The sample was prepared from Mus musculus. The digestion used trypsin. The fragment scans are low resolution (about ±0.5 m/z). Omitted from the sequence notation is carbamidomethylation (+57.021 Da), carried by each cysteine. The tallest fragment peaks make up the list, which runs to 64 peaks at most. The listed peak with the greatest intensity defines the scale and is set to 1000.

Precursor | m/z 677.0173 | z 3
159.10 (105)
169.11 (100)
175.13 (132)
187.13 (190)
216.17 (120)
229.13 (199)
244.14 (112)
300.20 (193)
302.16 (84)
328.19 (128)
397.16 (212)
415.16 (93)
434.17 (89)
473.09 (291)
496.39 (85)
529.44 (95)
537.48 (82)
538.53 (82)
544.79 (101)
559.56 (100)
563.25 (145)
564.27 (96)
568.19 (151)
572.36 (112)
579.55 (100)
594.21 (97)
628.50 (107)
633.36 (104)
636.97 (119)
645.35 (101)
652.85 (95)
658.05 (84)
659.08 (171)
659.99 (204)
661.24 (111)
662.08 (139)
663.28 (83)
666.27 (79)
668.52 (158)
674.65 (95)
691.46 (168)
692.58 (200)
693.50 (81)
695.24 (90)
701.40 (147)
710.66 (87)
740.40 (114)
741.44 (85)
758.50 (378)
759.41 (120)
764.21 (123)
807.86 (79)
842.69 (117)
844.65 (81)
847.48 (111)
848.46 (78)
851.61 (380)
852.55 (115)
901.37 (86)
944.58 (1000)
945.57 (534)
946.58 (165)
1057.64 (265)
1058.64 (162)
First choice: [Acetyl]-ADVSVDQSKLPGVKEVCR
Posterior probability: 99%
Lower-ranked matches: none close
Elemental formula: C85H145N25O30S; Monoisotopic mass: 2028.0310 Da; Intensity explained: 46%; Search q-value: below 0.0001; Protein's organism: Mus musculus; Measured neutral mass: 2028.030 Da
Explained peaks:
y1 175.13
b2 229.13
a3 300.20
b3 328.19
b4 415.16
y3 434.17
y9^2 529.44
y4 563.25
y11^2 636.97
y5 691.46
b7-17 740.40
y13^2 758.50
y14^2 807.86
y7 847.48
y15^2 851.61
y16^2 901.37
y8 944.58
y8+i 945.57
y9 1057.64
y9+i 1058.64